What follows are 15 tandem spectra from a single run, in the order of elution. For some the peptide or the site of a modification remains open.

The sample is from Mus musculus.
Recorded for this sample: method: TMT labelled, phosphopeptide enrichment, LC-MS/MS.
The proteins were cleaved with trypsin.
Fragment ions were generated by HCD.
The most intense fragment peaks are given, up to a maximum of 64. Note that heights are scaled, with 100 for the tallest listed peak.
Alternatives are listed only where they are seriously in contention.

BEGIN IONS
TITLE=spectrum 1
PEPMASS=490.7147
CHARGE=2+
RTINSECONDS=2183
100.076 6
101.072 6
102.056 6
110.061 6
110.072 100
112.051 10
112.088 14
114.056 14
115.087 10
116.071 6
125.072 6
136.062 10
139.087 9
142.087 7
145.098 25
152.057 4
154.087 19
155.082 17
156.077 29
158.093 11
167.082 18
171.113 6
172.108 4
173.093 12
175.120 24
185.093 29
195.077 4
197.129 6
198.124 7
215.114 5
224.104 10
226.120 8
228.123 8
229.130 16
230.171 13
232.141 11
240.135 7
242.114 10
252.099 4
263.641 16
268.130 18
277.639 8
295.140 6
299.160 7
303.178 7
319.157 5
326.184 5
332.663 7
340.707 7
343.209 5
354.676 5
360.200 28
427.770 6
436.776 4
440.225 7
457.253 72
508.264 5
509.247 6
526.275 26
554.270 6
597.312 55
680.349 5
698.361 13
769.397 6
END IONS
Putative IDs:
* [+42.0106]-AATAS[+79.9663]PGAGR 99%
Order not fixed by the main ion series: T3-S5
Fragment ions: immonium R-NH3 112.088; b1 114.056; internal-AT-CO 145.098; internal-PG 155.082; y1-NH3 158.093; b2-H2O 167.082; internal-AT 173.093; y1 175.120; b2 185.093; y2-NH3 215.114; internal-PGA 226.120; y5++ 229.130; y2 232.141; y6-H3PO4++ 263.641; b3-H2O 268.130; y7-H3PO4++ 299.160; y3 303.178; y4 360.200; y5-NH3 440.225; y5 457.253; y6-H3PO4 526.275; y7-H3PO4 597.312; y8-H3PO4 698.361; y9-H3PO4 769.397

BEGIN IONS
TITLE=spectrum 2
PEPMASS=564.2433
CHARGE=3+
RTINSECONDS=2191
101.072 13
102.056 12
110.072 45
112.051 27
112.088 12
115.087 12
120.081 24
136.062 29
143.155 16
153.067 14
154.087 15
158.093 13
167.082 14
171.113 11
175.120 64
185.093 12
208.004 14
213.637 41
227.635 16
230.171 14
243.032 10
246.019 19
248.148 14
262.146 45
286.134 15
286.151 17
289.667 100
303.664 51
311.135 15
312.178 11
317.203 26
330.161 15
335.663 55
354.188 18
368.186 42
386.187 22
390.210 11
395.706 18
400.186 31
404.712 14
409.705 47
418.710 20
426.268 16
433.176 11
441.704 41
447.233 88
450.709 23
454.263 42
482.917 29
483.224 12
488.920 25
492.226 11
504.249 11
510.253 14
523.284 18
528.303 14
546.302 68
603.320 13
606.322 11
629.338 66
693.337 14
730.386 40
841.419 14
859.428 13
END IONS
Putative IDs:
* [+229.1629]-SHS[+79.9663]M[+15.9949]ETM[+15.9949]VGSQR 99%
Order not fixed by the main ion series: M4-T6, S10-Q11
Fragment ions: immonium Q 101.072; immonium E 102.056; immonium H 110.072; immonium R-NH3 112.088; y1-NH3 158.093; y1 175.120; b2++ 227.635; intact tag 230.171; b3-H3PO4++ 262.146; y2-NH3 286.151; b3++ 311.135; b1 317.203; b4-H3PO4++ 335.663; y3 390.210; b5-H3PO4++ 400.186; a2 426.268; y4 447.233; b6-H3PO4++ 450.709; b2 454.263; b3-H3PO4 523.284; y5 546.302; y6-CH4SO 629.338; y6 693.337; y7-CH4SO 730.386; y8-CH4SO 859.428

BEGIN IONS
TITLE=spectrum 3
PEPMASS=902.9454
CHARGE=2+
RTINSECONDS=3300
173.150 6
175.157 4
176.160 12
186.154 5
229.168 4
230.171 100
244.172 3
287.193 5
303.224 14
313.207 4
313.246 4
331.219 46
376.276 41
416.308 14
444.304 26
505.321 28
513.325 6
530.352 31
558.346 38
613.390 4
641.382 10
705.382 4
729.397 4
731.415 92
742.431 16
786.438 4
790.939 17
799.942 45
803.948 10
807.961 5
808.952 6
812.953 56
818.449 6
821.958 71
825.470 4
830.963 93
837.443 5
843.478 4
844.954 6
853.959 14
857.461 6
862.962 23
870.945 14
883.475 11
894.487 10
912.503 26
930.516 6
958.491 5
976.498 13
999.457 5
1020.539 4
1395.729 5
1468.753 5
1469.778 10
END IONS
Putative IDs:
* [+229.1629]-TLNM[+15.9949]TT[+79.9663]SPEEK[+229.1629] 65%
* [+229.1629]-TLNM[+15.9949]T[+79.9663]TSPEEK[+229.1629] 25%
* [+229.1629]-TLNM[+15.9949]TTS[+79.9663]PEEK[+229.1629] 5%
The peaks do not settle the modification site.
Fragment ions under the best match: intact tag 230.171; a1 303.224; b1 331.219; y1 376.276; a2 416.308; b2 444.304; y2 505.321; a3 530.352; b3 558.346; b4-CH4SO 641.382; b4 705.382; y4 731.415; b5-CH4SO 742.431; y5 818.449; prec-H3PO4++ 853.959; prec-CH4SO++ 870.945; b7-H3PO4 976.498; y6 999.457

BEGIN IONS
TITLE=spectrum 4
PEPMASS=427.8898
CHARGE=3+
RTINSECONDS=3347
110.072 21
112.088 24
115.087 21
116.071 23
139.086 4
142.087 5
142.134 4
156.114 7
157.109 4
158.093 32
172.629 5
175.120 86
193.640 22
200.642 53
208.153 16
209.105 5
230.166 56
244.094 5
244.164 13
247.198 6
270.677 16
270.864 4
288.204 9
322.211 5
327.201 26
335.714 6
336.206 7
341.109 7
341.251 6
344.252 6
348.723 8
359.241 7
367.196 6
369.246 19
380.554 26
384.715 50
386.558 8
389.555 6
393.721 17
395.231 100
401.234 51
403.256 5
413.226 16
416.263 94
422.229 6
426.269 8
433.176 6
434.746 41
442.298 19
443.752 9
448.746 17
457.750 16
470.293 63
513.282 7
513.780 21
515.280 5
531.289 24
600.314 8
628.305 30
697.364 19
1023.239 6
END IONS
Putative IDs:
* [+229.1629]-RTPS[+79.9663]DGALR 99%
Order not fixed by the main ion series: P3-S4
Fragment ions: immonium R-NH3 112.088; y1-H2O 157.109; y1-NH3 158.093; y1 175.120; b1++ 193.640; internal-DGA 244.094; b2++ 244.164; y2 288.204; b4-H3PO4++ 327.201; y3 359.241; b5-H3PO4++ 384.715; prec-H3PO4+++ 395.231; b6-H3PO4++ 413.226; y4 416.263; b7-H3PO4++ 448.746; b2-NH3 470.293; y5-H2O 513.282; y5 531.289; y6-H3PO4 600.314; y7-H3PO4 697.364

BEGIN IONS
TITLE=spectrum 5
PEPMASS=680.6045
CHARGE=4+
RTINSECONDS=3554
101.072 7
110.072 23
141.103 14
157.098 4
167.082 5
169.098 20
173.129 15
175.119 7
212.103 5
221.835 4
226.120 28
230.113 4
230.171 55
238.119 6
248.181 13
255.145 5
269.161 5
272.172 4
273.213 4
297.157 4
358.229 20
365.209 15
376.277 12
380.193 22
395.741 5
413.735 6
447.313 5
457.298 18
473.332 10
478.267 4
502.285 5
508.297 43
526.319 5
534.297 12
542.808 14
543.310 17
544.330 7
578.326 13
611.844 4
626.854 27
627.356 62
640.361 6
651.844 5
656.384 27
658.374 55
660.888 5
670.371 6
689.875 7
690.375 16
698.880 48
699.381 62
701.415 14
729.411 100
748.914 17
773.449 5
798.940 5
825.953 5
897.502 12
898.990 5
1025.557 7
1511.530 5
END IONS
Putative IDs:
* [+229.1629]-QVSNAPAGATVGSPAS[+79.9663]PQGSNRK[+229.1629] 99%
Order not fixed by the main ion series: P6-A7, G8-A9, T10-S16, P17-Q18, G19-R22
Fragment ions: immonium Q 101.072; internal-AP-CO 141.103; internal-VG 157.098; internal-AP 169.098; internal-GAT-H2O 212.103; internal-PQ 226.120; internal-GAT 230.113; intact tag 230.171; internal-APAG 297.157; b1 358.229; y1 376.277; y5++ 395.741; b2 457.298; y7++ 508.297; b3-H2O 526.319; y8-H3PO4++ 542.808; y8-H3PO4++ M+1 543.310; b3 544.330; y9-H3PO4++ 578.326; y10-H3PO4++ 626.854; b4-H2O 640.361; b4 658.374; y11-H3PO4++ 670.371; y12-H3PO4++ 698.880; y12-H3PO4++ M+1 699.381; a5 701.415; b5 729.411; y5-NH3 773.449; y14-H3PO4++ 798.940; b7 897.502; b9 1025.557

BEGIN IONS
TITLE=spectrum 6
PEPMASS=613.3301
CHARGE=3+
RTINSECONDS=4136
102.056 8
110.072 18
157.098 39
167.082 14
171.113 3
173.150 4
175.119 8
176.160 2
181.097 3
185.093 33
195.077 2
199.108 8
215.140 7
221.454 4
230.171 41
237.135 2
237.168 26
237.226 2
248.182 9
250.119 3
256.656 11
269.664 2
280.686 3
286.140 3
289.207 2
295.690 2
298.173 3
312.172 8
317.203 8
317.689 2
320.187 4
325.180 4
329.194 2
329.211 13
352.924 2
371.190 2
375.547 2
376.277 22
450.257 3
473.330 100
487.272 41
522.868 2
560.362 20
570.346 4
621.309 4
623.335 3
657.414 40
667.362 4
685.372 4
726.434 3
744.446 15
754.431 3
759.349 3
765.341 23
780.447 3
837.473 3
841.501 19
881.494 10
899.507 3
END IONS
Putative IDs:
* [+229.1629]-STS[+79.9663]PTLTPSPSPK[+229.1629] 85%
* [+229.1629]-ST[+79.9663]SPTLTPSPSPK[+229.1629] 10%
The peaks do not settle the modification site.
Order not fixed by the main ion series: T2-T7
Fragment ions under the best match: internal-PS-CO 157.098; internal-PS-H2O 167.082; internal-PT-CO 171.113; internal-PT-H2O 181.097; internal-PS 185.093; internal-PT 199.108; internal-TL 215.140; intact tag 230.171; y2++ 237.168; y3++ 280.686; internal-TPS 286.140; a1 289.207; b1 317.203; y4++ 329.211; y1 376.277; y2 473.330; b3-H3PO4 487.272; y3 560.362; y4 657.414; b5-H3PO4 685.372; y5-H2O 726.434; y5 744.446; b5-H2O 765.341; y6 841.501; b7-H3PO4 899.507

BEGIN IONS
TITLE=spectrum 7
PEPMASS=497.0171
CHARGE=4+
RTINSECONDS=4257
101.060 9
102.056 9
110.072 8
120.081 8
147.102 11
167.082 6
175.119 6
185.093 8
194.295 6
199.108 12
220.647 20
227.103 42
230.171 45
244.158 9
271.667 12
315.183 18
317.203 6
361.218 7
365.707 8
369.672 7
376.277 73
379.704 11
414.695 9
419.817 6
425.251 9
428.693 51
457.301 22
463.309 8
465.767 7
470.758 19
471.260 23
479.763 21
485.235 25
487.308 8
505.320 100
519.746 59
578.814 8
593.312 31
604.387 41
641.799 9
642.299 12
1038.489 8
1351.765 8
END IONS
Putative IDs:
* [+229.1629]-RSS[+79.9663]SELSPEVVEK[+229.1629] 60%
* [+229.1629]-RS[+79.9663]SSELSPEVVEK[+229.1629] 30%
* [+229.1629]-RSSS[+79.9663]ELSPEVVEK[+229.1629] 10%
The peaks do not settle the modification site.
Fragment ions under the best match: immonium E 102.056; internal-SP-H2O 167.082; internal-SP 185.093; internal-PE-CO 199.108; internal-PE 227.103; intact tag 230.171; y2-H2O++ 244.158; b3-H3PO4++ 271.667; b4-H3PO4++ 315.183; y1 376.277; b5-H3PO4++ 379.704; b5++ 428.693; b7-H3PO4++ 479.763; b6++ 485.235; y2-H2O 487.308; y2 505.320; b7-H2O++ 519.746; y3 604.387; b9++ 641.799; b9++ M+1 642.299; b7-H2O 1038.489

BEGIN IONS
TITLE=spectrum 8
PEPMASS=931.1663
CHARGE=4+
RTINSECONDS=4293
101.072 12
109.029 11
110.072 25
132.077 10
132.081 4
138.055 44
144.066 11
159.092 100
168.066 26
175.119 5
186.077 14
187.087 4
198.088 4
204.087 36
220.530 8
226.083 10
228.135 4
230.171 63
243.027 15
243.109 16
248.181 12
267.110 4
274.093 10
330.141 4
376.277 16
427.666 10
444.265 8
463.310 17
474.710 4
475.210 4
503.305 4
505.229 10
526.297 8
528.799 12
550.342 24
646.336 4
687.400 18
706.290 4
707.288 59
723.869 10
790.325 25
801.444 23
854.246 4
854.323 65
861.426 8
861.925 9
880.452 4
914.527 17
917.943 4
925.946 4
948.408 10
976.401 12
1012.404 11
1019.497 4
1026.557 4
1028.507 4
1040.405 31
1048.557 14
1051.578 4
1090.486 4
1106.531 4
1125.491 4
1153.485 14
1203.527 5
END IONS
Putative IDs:
* [+229.1629]-C[+57.0215]DSDM[+15.9949]WINQSS[+79.9663]SVESSTSSQEHLNHSSK[+229.1629] 15%
* [+229.1629]-C[+57.0215]DSDM[+15.9949]WINQS[+79.9663]SSVESSTSSQEHLNHSSK[+229.1629] 15%
* [+229.1629]-C[+57.0215]DSDM[+15.9949]WINQSSS[+79.9663]VESSTSSQEHLNHSSK[+229.1629] 15%
* [+229.1629]-C[+57.0215]DSDM[+15.9949]WINQSSSVES[+79.9663]STSSQEHLNHSSK[+229.1629] 10%
* something else 45%
The peaks do not settle the modification site.
Fragment ions under the best match: immonium Q 101.072; immonium H 110.072; immonium W 159.092; internal-IN 228.135; intact tag 230.171; internal-NQ 243.109; internal-EH 267.110; internal-NQS 330.141; y1 376.277; y2 463.310; b2 505.229; y7++ 526.297; y3 550.342; y9-NH3++ 646.336; y4 687.400; b4 707.288; b5-CH4SO 790.325; y5 801.444; b5 854.323; y6 914.527; b6-CH4SO 976.401; a6 1012.404; b6 1040.405; y7 1051.578; a7 1125.491; b7 1153.485; b8-CH4SO 1203.527

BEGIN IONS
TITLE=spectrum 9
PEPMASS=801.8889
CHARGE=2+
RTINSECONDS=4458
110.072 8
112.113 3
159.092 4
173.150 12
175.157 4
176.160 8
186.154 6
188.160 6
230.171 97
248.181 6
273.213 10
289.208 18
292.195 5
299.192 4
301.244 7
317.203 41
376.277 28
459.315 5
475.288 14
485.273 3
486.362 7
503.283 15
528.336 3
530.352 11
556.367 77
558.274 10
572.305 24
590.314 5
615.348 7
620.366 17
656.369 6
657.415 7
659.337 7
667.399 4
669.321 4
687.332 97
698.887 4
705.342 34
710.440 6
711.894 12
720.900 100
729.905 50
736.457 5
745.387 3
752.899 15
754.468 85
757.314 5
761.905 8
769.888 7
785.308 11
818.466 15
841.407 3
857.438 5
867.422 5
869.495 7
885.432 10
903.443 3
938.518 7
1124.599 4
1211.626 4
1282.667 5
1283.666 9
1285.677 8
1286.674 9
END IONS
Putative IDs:
* [+229.1629]-SWS[+79.9663]DPTPM[+15.9949]K[+229.1629] 90%
* [+229.1629]-SWSDPT[+79.9663]PM[+15.9949]K[+229.1629] 5%
The peaks do not settle the modification site.
Order not fixed by the main ion series: S3-D4, P5-T6, P7-M8
Fragment ions under the best match: immonium W 159.092; intact tag 230.171; a1 289.208; b1 317.203; y1 376.277; y2-CH4SO 459.315; a2 475.288; b2-H2O 485.273; b2 503.283; y3-CH4SO 556.367; b3-H3PO4 572.305; y3 620.366; y4-CH4SO 657.415; b4-H3PO4 687.332; prec-H3PO4++ 752.899; y5-CH4SO 754.468; a4 757.314; prec-CH4SO++ 769.888; b4 785.308; y5 818.466; y6-CH4SO 869.495; b6-H3PO4 885.432

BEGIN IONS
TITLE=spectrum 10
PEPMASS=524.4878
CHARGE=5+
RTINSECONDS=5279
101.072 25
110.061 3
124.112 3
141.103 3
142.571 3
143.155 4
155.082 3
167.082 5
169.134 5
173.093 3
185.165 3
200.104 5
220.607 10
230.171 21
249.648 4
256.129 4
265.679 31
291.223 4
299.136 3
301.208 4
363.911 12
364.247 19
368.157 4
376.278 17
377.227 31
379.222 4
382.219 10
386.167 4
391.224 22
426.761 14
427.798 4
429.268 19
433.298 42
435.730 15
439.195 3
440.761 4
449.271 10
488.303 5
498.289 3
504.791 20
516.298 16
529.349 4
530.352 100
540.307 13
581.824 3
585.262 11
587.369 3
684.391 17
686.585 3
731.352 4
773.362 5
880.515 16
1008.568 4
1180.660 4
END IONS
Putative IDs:
* [+229.1629]-AQSVS[+79.9663]PVQATPSGGSAQLLPGK[+229.1629] 85%
* something else 15%
Order not fixed by the main ion series: V4-L19
Fragment ions: immonium Q 101.072; internal-PG 155.082; internal-AT 173.093; internal-QA 200.104; intact tag 230.171; y3++ 265.679; internal-PSGG 299.136; b1 301.208; y1 376.278; internal-PSGGS 386.167; b2 429.268; y2 433.298; a3 488.303; b3-H2O 498.289; b3 516.298; y3 530.352; b5-H3PO4 684.391; b7-H3PO4 880.515; b8-H3PO4 1008.568; b10-H3PO4 1180.660

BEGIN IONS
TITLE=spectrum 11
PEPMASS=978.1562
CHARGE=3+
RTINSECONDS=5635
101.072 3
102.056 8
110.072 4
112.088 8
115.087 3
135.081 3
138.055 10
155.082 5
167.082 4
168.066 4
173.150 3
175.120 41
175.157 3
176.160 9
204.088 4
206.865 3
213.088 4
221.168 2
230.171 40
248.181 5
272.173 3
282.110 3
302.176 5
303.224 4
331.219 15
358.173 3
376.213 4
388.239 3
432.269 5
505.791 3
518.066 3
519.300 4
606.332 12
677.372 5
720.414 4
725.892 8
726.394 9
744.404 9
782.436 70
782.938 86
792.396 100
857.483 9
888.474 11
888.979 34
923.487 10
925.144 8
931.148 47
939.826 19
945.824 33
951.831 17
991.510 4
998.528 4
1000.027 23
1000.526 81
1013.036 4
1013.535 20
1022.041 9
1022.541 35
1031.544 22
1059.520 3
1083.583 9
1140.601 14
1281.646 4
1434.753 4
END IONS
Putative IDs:
* [+229.1629]-TTSSADPTS[+79.9663]PDLGPRGPELAGLQAER 70%
* [+229.1629]-TTSSADPT[+79.9663]SPDLGPRGPELAGLQAER 30%
The peaks do not settle the modification site.
Fragment ions under the best match: immonium Q 101.072; immonium E 102.056; immonium R-NH3 112.088; y1 175.120; intact tag 230.171; a1 303.224; b1 331.219; y3-NH3 358.173; b2 432.269; b3 519.300; b4 606.332; b5 677.372; y14++ 725.892; y7-H2O 726.394; y7 744.404; y15++ 782.436; y15++ M+1 782.938; b6 792.396; y8 857.483; y17++ 888.474; y20-H3PO4++ 1022.041; b9-H3PO4 1059.520; y10 1083.583; y11 1140.601

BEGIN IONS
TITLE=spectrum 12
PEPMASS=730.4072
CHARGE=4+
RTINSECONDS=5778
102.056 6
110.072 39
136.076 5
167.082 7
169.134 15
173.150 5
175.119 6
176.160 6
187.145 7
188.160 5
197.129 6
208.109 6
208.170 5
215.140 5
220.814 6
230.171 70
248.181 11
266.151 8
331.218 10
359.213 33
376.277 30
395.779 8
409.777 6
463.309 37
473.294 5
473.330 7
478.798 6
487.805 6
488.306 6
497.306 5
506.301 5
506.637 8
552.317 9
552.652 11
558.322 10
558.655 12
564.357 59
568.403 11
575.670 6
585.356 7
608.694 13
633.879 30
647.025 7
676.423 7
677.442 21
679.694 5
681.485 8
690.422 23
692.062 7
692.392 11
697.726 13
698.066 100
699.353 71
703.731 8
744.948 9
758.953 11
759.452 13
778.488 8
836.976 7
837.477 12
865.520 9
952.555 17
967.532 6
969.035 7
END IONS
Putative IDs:
* [+229.1629]-EPQDPLK[+229.1629]LHSS[+79.9663]PVSSTLTSK[+229.1629] 80%
* [+229.1629]-EPQDPLK[+229.1629]LHS[+79.9663]SPVSSTLTSK[+229.1629] 20%
The peaks do not settle the modification site.
Fragment ions under the best match: immonium E 102.056; immonium H 110.072; internal-PV-CO 169.134; internal-TL-CO 187.145; internal-PV 197.129; internal-TL 215.140; intact tag 230.171; a1 331.218; b1 359.213; y1 376.277; y2 463.309; b9+++ 506.301; b9+++ M+1 506.637; y3 564.357; internal-PLK[+229.1629] 568.403; b7++ 633.879; y4 677.442; internal-PLK[+229.1629]L 681.485; b8++ 690.422; b4 699.353; b9++ 758.953; b9++ M+1 759.452; y5 778.488; b11-H3PO4++ 836.976; b11-H3PO4++ M+1 837.477; y6 865.520; y7 952.555

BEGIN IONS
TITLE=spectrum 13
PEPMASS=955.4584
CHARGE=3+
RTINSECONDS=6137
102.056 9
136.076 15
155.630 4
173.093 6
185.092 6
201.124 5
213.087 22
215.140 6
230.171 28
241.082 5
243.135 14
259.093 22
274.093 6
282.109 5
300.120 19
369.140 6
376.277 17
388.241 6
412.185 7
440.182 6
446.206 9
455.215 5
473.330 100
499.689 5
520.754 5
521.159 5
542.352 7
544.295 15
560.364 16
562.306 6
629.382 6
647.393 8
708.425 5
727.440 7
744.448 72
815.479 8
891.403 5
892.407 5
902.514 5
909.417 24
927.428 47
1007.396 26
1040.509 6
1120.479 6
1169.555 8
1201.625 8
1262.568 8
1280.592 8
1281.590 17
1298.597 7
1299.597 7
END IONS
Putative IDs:
* [+229.1629]-SASSYSDIEEIAT[+79.9663]PDSSAPSSPK[+229.1629] 85%
* [+229.1629]-SASSYSDIEEIATPDS[+79.9663]SAPSSPK[+229.1629] 10%
The peaks do not settle the modification site.
Order not fixed by the main ion series: S1-A2, Y5-D7, I11-T13, P14-S16
Fragment ions under the best match: immonium E 102.056; immonium Y 136.076; internal-PS 185.092; internal-PD 213.087; internal-IE-CO 215.140; intact tag 230.171; internal-EE-H2O 241.082; internal-IE 243.135; internal-EE 259.093; internal-PDS-H2O 282.109; internal-PDS 300.120; y1 376.277; b2 388.241; y2 473.330; y3-H2O 542.352; b4-H2O 544.295; y3 560.364; b4 562.306; y4-H2O 629.382; y4 647.393; y5 744.448; y6 815.479; y7 902.514; b7-H2O 909.417; b7 927.428; b8 1040.509; b9 1169.555; y10 1201.625; b10-H2O 1280.592; b10 1298.597; b10 M+1 1299.597

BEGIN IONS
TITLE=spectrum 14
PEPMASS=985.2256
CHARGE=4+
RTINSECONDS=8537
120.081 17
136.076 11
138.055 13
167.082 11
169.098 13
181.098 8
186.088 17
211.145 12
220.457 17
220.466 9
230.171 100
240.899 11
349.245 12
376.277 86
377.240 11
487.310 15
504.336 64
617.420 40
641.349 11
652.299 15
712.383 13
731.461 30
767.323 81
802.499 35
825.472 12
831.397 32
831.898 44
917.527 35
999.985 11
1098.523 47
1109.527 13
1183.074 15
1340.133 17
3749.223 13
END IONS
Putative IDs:
* [+229.1629]-FC[+57.0215]DDILDSYFRPGPGGVS[+79.9663]PAGQEM[+15.9949]VDANLQK[+229.1629] 85%
* something else 15%
Order not fixed by the main ion series: C2-D3, I5-R11, P12-V25
Fragment ions: immonium F 120.081; immonium Y 136.076; internal-PA 169.098; internal-GQ 186.088; intact tag 230.171; a1 349.245; y1 376.277; b1 377.240; y2-NH3 487.310; y2 504.336; y3 617.420; b3 652.299; y4 731.461; b4 767.323; y5 802.499; b11++ 831.397; b11++ M+1 831.898; y6 917.527

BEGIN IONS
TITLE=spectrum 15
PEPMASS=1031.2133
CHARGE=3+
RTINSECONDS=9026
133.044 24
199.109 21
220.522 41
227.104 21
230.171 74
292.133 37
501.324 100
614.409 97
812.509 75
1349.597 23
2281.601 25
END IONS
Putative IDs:
* [+229.1629]-SALLPTIPETEDEIS[+79.9663]PDK[+229.1629]VILC[+57.0215]L 50%
* [+229.1629]-SALLPTIPET[+79.9663]EDEISPDK[+229.1629]VILC[+57.0215]L 10%
* something else 40%
The peaks do not settle the modification site.
Fragment ions under the best match: immonium C(cam) 133.044; internal-PT 199.109; internal-PE 227.104; intact tag 230.171; y2 292.133; b3 501.324; b4 614.409; b6 812.509